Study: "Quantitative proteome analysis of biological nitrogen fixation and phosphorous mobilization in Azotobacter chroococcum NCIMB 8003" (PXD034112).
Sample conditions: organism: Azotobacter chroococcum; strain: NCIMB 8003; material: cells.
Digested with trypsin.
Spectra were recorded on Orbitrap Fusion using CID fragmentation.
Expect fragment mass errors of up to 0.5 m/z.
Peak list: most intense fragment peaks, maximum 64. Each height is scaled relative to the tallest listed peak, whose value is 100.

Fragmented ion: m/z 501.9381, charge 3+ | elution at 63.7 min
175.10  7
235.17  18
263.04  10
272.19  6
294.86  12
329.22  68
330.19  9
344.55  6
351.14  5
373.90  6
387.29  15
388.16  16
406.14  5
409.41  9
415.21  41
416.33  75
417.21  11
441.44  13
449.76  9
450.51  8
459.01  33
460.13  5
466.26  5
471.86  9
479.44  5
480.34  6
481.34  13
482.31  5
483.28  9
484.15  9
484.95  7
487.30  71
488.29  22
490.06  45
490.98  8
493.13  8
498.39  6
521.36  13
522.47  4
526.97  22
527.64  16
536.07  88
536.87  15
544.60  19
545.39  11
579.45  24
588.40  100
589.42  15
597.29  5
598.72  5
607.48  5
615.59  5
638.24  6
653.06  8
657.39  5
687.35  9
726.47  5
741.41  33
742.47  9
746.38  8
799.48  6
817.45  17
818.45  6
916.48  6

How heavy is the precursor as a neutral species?
That works out to 1502.792 Da: (m/z − 1.00728) × 3.

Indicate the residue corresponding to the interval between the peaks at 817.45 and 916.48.
For a gap of 99.03, the match is valine (V), with residue mass 99.07.

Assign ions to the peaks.
175.10: y1, 272.19: y2, 294.86: y6++, 329.22: y3, 373.90: b7++, 409.41: b8++, 415.21: y9++ or b4-H2O, 416.33: y4, 417.21: y4 M+1, 449.76: b9-H2O++, 459.01: b9++, 471.86: y10++, 487.30: y5, 488.29: y5 M+1, 536.07: b11-H2O++ or y11++, 579.45: b12-H2O++, 588.40: y6 or b12++, 657.39: b6-H2O, 687.35: y7, 746.38: b7, 799.48: b8-H2O, 817.45: b8, 818.45: b8 M+1, 916.48: b9

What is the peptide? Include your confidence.
EFGVELAAVTASGPR - confident